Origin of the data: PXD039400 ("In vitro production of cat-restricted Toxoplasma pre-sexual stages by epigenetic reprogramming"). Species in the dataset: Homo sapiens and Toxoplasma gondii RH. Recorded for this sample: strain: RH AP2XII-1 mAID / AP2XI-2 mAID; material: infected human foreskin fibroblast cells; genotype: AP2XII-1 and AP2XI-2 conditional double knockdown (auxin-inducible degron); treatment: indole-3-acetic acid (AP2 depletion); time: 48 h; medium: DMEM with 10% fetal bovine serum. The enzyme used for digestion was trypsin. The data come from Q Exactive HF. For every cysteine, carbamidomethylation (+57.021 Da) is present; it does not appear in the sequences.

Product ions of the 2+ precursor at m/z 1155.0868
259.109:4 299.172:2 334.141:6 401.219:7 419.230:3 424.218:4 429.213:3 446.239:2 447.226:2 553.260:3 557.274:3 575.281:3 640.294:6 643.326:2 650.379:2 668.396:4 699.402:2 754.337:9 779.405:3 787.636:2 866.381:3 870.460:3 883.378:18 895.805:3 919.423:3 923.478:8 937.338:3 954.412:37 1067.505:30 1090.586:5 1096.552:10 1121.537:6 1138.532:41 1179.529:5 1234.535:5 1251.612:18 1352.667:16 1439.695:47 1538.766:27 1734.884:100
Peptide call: EFGLQPVVSTLALAENSEYGGK, probability 99%
Elemental formula: C103H161N25O35
Calculated mass: 2308.1587 Da
Error: +0.2 ppm
Share of listed intensity explained: 85%
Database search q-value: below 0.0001
Protein match: phenylalanine--tRNA ligase (BN1205_062610, B9PWD9)
Protein positions: 20-41
Neutral mass: 2308.159 Da
Residues whose order the peaks leave open: E1-G3, P6-V7, Y19-K22
Peak assignments: 259.109 = b2-H2O+ | 299.172 = int GLQ | 334.141 = b3+ | 419.230 = a4+ | 424.218 = y4+ | 429.213 = b4-H2O+ | 446.239 = int FGLQ | 447.226 = b4+ | 553.260 = y5+ | 557.274 = b5-H2O+ | 575.281 = b5+ | 640.294 = y6+ | 754.337 = y7+ | 870.460 = b8+ | 883.378 = y8+ | 954.412 = y9+ | 1067.505 = y10+ | 1138.532 = y11+ | 1251.612 = y12+ | 1352.667 = y13+ | 1439.695 = y14+ | 1538.766 = y15+ | 1734.884 = y17+